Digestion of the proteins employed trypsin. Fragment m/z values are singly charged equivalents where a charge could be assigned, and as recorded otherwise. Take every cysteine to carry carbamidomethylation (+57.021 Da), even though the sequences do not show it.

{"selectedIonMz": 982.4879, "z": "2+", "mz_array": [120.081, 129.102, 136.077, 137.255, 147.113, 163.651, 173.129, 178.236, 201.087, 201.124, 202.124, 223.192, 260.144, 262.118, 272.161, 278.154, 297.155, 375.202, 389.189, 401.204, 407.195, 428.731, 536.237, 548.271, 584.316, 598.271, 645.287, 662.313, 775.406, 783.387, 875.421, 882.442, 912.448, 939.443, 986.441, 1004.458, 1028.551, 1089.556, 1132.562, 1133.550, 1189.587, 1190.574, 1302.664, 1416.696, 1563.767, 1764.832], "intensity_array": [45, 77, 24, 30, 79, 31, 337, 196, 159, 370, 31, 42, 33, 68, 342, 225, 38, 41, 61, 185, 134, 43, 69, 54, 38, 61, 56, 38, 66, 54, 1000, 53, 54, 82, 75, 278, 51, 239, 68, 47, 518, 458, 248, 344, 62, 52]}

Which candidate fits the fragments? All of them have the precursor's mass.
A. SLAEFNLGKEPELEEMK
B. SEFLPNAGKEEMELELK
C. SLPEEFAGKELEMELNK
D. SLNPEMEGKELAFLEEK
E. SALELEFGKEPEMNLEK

Candidate A, SLAEFNLGKEPELEEMK. b and y ions matched to peaks: 19 for A, 1 for B, 3 for C, 3 for D and 4 for E.

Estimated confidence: confident
Fragment matches:
875.421 → y7
1189.587 → y10
201.124 → b2
1416.696 → y12
272.161 → b3
173.129 → a2
1004.458 → y8
1302.664 → y11
1089.556 → b10
278.154 → y2
401.204 → b4
201.087 → internal AE
407.195 → y3
147.113 → y1
129.102 → y1-H2O
986.441 → y8-H2O
536.237 → y4
1132.562 → y9
262.118 → internal FN
775.406 → b7
1563.767 → y13
598.271 → internal PELEE
389.189 → y3-H2O
645.287 → b6-NH3
548.271 → b5
882.442 → y15++
120.081 → imm F
375.202 → internal FNL
662.313 → b6
260.144 → y2-H2O